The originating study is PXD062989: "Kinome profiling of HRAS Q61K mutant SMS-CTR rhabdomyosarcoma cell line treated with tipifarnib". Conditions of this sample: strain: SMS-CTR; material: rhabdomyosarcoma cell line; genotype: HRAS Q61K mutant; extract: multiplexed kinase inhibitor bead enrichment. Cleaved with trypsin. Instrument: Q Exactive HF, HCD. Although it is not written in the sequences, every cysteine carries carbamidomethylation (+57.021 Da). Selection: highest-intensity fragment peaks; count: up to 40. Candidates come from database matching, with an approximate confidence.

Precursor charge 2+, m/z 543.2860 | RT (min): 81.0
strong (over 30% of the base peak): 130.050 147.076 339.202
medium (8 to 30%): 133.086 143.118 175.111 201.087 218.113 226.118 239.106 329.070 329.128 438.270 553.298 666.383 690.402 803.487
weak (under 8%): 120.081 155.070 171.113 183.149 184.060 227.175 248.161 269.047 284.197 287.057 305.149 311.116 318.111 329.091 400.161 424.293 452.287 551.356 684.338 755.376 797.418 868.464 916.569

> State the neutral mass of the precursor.
Evaluating 2 × (m/z − 1.00728) gives 1084.557 Da.

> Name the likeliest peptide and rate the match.
LPQLVDMAAQ
Estimated confidence: 0.99

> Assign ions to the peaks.
y1-NH3+ = 130.050, y1+ = 147.076, a2+ = 183.149, y2-NH3+ = 201.087, y2+ = 218.113, int PQ = 226.118, int DMA = 318.111, b3+ = 339.202, a4+ = 424.293, int PQLV = 438.270, b4+ = 452.287, b5+ = 551.356, int PQLVD = 553.298, b6+ = 666.383, int PQLVDM = 684.338, b7+ = 797.418, b8+ = 868.464

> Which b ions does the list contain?
b3, b4, b5, b6, b7 and b8.

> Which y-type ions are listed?
y1 and y2.